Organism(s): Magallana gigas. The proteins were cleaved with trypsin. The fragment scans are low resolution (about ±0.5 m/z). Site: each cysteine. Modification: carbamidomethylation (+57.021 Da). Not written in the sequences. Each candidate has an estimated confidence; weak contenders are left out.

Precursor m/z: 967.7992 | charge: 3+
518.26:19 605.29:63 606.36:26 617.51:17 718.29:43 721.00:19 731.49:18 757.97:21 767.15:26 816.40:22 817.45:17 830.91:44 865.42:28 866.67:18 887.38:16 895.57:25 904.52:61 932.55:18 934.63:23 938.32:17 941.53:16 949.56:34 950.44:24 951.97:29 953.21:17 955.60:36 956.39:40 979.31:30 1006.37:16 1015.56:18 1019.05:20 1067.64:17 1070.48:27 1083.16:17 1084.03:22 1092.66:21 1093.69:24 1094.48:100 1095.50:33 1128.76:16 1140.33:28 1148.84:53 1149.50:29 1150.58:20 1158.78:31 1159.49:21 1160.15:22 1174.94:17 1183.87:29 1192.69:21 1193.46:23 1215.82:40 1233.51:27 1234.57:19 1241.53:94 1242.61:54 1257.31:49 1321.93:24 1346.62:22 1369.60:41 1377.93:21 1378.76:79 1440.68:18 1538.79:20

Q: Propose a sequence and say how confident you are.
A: EDSWKPIVDYIDAQFDNFLSEELK - 0.99

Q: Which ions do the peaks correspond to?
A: y4+ (518.26); y5+ (605.29); y5+ iso1 (606.36); b10++ (617.51); y6+ (718.29); y12++ (721.00); b12++ (731.49); b13-H2O++ (757.97); b13++ (767.15); b14++ (830.91); y7+ (865.42); b15-H2O++ (895.57); b15++ (904.52); y8+ (979.31); b17++ (1019.05); b9+ (1070.48); b18++ (1092.66); y9+ (1094.48); y9+ iso1 (1095.50); y19++ (1128.76); b19++ (1148.84); y20++ or b20++ (1192.69); b10+ (1233.51); b10+ iso1 (1234.57); y10+ (1241.53); y10+ iso1 (1242.61); b21++ (1257.31); b11+ (1346.62); y11+ (1369.60); y12+ (1440.68)

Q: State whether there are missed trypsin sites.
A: Count: 0.

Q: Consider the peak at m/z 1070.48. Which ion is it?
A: For m/z 1070.48, the assignment is b9+: the first 9 residues (EDSWKPIVD), charge 1+.